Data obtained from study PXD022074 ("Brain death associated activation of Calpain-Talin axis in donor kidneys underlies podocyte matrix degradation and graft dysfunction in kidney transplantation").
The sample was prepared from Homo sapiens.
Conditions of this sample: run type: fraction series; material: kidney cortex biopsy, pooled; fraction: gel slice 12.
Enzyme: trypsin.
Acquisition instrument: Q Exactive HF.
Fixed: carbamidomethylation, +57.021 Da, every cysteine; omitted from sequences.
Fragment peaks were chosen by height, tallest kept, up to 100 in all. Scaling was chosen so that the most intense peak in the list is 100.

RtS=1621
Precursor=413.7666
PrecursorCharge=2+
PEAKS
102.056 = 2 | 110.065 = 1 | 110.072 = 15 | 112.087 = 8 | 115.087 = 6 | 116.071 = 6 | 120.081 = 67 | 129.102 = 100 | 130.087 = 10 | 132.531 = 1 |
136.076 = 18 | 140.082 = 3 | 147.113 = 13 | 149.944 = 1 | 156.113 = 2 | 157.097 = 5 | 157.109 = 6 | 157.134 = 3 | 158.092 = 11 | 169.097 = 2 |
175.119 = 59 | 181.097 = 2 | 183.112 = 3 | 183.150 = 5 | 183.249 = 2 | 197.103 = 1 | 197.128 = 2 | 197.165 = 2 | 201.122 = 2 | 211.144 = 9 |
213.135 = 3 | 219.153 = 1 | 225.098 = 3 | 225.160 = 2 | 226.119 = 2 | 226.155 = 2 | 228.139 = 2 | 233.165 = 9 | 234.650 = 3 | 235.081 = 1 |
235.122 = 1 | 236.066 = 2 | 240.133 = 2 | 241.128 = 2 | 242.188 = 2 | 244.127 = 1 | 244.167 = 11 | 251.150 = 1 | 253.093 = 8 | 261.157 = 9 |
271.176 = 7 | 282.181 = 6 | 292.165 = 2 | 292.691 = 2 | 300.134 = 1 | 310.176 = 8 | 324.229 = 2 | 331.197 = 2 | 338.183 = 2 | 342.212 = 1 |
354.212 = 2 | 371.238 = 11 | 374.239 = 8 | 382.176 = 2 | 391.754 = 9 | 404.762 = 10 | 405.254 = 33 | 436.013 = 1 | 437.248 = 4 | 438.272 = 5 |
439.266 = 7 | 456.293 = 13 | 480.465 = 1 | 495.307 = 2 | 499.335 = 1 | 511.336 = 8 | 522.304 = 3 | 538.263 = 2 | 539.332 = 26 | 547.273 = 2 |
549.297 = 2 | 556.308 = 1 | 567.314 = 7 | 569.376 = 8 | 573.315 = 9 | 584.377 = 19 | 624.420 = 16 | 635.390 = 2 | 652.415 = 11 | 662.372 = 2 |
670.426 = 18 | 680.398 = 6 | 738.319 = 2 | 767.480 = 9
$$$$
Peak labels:
ion	m/z
y1 +R	175.119
y4 +PAI	456.293
y5 +L	569.376
y6 +T	670.426
b3 +RTL	371.238
b4^2+ +P	234.650
b5 +A	539.332
b6 +I	652.415
y1-H2O	157.109
y1-NH3	158.092
y2-NH3	271.176
y3-NH3	342.212
y4-NH3	439.266
b2-NH3	241.128
b3-NH3	354.212
b5-NH3	522.304
b6-NH3	635.390
a5	511.336
a6	624.420
precursor-H2O^2+	404.762
precursor-NH3^2+	405.254
int LPA	282.181
Imm-R-NH3	112.087
Peptide call: RTLPAIR
Probability: 99%
Modifications: none
Chemical formula: C36H67N13O9
Explained intensity: 37%
Cleavages seen: 6 of 6
Source protein: Formimidoyltransferase-cyclodeaminase (FTCD, O95954)
Measured neutral mass: 825.519 Da
Order taken from the database: none